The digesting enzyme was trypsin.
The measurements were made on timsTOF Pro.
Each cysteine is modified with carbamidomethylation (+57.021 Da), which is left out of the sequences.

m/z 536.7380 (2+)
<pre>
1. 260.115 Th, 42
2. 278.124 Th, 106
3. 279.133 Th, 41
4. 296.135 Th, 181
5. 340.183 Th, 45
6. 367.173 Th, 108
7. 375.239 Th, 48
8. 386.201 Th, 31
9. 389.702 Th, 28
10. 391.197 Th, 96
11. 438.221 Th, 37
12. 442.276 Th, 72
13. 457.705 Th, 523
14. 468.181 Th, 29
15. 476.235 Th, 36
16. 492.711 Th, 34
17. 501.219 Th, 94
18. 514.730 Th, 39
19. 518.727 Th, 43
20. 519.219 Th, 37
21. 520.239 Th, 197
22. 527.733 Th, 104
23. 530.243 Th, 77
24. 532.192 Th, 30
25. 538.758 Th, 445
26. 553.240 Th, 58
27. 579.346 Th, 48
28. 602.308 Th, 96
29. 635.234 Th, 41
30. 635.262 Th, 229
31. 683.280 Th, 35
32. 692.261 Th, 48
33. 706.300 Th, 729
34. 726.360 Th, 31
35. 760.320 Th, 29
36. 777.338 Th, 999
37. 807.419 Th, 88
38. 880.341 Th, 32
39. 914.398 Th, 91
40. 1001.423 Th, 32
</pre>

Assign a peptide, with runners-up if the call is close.
ASHAADESER (confidence 0.99)

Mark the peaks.
- b3-H2O, 278.124
- b3, 296.135
- b4, 367.173
- y3, 391.197
- y8++, 457.705
- y9-NH3++, 492.711
- y9++, 501.219
- y4, 520.239
- p-H2O++, 527.733
- b6, 553.240
- y5, 635.262
- y6, 706.300
- y7-NH3, 760.320
- y7, 777.338
- b9-H2O, 880.341
- y8, 914.398
- y9, 1001.423

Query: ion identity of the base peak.
m/z 777.338 is labelled y7, which refers to the last 7 residues (AADESER), charge 1+.

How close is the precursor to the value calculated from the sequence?
Theoretical m/z 536.7363; mass error +3.1 ppm.

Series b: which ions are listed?
b3, b4 and b6.